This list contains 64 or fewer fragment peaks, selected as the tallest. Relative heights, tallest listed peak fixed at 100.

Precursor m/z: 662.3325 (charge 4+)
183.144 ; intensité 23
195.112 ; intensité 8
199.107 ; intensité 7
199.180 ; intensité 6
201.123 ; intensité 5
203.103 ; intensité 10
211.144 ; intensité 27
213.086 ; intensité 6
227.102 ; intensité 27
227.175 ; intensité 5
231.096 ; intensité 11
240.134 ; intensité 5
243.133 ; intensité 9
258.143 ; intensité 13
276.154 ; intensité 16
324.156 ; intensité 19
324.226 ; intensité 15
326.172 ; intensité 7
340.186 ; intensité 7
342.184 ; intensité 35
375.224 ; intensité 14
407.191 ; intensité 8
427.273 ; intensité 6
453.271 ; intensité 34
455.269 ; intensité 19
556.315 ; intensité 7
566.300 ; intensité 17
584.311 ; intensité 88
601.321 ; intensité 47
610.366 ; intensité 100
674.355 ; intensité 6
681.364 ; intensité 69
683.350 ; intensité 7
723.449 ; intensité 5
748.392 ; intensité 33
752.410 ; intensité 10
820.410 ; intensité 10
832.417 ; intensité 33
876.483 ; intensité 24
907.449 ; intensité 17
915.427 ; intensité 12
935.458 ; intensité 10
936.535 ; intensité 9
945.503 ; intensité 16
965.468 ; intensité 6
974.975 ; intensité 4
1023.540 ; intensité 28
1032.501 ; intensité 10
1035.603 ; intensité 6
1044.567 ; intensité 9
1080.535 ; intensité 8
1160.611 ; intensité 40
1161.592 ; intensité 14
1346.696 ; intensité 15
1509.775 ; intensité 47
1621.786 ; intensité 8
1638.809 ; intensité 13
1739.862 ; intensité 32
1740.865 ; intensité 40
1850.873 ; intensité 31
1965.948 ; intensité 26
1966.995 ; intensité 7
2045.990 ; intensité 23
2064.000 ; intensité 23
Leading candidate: MPILEPPETEYSVHFKFPEVEK [0.99]
Mods: none; Chemical formula: C124H184N26O36S; Monoisotopic mass: 2645.3087 Da; Mass error: -3.0 ppm; Explained intensity: 73%; Bonds covered: 15 of 21; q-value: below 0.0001; From protein: ABC transporter domain-containing protein (SMACR_00638, A0A8S8ZE05); Observed mass: 2645.301 Da
Fragment assignments:
584.31: b5
681.36: b6
1509.78: y12
601.32: y5
1160.61: y9
1740.87: y14 isotope
342.18: b3
453.27: internal PILE
748.39: y6
1739.86: y14
1850.87: y15-H2O
1023.54: y8
227.10: internal EP
211.14: internal PI
1965.95: y16
876.48: y7
2045.99: b17
455.27: b4
324.16: internal EPP
907.45: b8
566.30: b5-H2O
276.15: y2
324.23: internal PIL
1346.70: y11
375.22: y3
1638.81: y13
258.14: y2-H2O
231.10: internal ET
203.10: internal ET-CO
243.13: internal LE
1621.79: y13-NH3
195.11: internal PP
326.17: internal PEV
556.32: a5
199.11: internal EP-CO
340.19: internal LEP
199.18: internal IL-CO
213.09: internal ET-H2O
427.27: a4
227.18: internal IL
974.98: y16-NH3 2+

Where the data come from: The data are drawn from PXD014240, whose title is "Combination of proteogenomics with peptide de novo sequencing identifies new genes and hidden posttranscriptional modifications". organism=Sordaria macrospora. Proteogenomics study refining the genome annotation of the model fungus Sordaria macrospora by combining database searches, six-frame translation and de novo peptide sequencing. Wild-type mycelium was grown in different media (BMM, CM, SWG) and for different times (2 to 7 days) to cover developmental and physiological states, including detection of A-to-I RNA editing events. Sample details: strain: R19027 (wild type); genotype: wild type; genome: PRJNA391581; material: mycelium; time: 7 days; medium: BMM liquid medium; method: trypsin digestion, pH 8. The peptides result from digestion with trypsin.